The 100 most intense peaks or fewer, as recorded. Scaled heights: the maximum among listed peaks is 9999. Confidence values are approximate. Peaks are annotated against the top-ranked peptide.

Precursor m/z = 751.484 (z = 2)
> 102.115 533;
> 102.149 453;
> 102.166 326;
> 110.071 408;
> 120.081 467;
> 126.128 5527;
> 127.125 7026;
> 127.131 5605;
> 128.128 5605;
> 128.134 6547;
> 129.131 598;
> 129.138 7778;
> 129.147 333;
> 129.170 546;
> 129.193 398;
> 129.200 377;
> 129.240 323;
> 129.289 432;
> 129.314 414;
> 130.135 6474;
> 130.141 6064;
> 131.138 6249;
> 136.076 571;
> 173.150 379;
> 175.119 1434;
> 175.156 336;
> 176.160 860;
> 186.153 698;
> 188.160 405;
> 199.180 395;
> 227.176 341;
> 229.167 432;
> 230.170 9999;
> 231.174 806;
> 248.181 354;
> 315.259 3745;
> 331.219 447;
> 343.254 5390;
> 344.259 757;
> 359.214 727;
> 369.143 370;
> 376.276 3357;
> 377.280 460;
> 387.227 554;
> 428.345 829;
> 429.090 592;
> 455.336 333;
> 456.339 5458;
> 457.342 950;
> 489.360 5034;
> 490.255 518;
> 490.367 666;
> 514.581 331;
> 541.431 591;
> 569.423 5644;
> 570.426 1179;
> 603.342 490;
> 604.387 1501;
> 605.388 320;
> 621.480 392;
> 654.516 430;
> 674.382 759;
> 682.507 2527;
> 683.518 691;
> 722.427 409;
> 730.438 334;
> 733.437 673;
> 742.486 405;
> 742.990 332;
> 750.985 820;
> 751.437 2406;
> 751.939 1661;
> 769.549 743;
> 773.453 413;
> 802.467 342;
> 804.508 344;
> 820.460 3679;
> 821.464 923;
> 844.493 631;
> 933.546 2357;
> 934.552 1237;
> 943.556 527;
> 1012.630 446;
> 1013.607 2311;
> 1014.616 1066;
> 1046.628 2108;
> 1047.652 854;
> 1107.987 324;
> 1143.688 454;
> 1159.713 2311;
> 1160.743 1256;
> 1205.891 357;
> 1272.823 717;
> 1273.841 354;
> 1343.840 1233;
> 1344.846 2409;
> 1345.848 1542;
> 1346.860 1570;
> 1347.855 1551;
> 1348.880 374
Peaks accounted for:
- y1 +K(+229.16), 376.276
- y2 +L, 489.360
- y3 +D, 604.387
- y5 +SE, 820.460
- y6 +I, 933.546
- y7 +L, 1046.628
- y8 +L, 1159.713
- b1 +(+229.16)-I, 343.254
- b2 +L, 456.339
- b3 +L, 569.423
- b4 +I, 682.507
- b7 +SED, 1013.607
- a1, 315.259
- a2, 428.345
- a3, 541.431
- a4, 654.516
- p-H2O++, 742.486
- int. LL-CO, 199.180
- int. LL, 227.176
- whole tag, 230.170
- tag reporter, 126.128
- tag reporter, 127.125
- tag reporter, 127.131
- tag reporter, 128.128
- tag reporter, 128.134
- tag reporter, 129.131
- tag reporter, 129.138
- tag reporter, 130.135
- tag reporter, 130.141
- tag reporter, 131.138
- whole tag 13C, 231.174
- b1 13C, 344.259
- y1 13C, 377.280
- b2 13C, 457.342
- y2 13C, 490.367
- b3 13C, 570.426
- y3 13C, 605.388
- p-H2O++ 13C, 742.990
- y5 13C, 821.464
- y6 13C, 934.552
- b7 13C, 1014.616
Match: (+229.16)-ILLISEDLK(+229.16) [high, 99%]
Calculated mass: 1500.9533 Da
Matched intensity: 76%
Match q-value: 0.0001
Residues whose order the peaks leave open: S5-E6

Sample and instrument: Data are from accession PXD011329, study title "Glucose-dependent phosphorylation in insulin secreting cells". Sample from Rattus norvegicus. Sample details: strain: INS-1E; material: cell lysate; medium: Krebs-Ringer bicarbonate HEPES buffer; multiplexed conditions: high glucose 16.7 mM and low glucose 2.5 mM at 5, 30 and 60 min. Peptides were generated by digestion with trypsin. The instrument was LTQ Orbitrap Elite.